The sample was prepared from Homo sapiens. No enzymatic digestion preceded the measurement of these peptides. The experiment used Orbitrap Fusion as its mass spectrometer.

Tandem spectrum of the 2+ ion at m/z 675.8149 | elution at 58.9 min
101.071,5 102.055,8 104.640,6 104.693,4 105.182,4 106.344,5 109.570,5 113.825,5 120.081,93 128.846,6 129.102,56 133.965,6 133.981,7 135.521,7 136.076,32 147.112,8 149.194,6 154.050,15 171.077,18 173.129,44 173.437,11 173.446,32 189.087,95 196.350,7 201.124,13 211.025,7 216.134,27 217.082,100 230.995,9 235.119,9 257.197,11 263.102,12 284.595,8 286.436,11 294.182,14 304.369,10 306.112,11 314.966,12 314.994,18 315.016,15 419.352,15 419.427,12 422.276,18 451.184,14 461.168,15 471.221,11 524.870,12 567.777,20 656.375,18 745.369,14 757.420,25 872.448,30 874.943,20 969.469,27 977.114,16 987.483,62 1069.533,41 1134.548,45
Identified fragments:
102.055  imm E
120.081  imm F
189.087  a2
216.134  int. SK
217.082  b2
257.197  int. KK
263.102  int. FD
294.182  y2
422.276  y3
451.184  int. DTFS
461.168  b4-18
567.777  y9^2
656.375  y5
757.420  y6
872.448  y7
969.469  y8-18
987.483  y8
1134.548  y9
ID: SEFDDTFSKKF
Confidence: 99%
Modifications: none; Formula: C62H87N13O21; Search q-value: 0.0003; Organism: Homo sapiens; Observed mass: 1349.615 Da; Residues the ladder does not order: S1-E2, F7-S8, K10-F11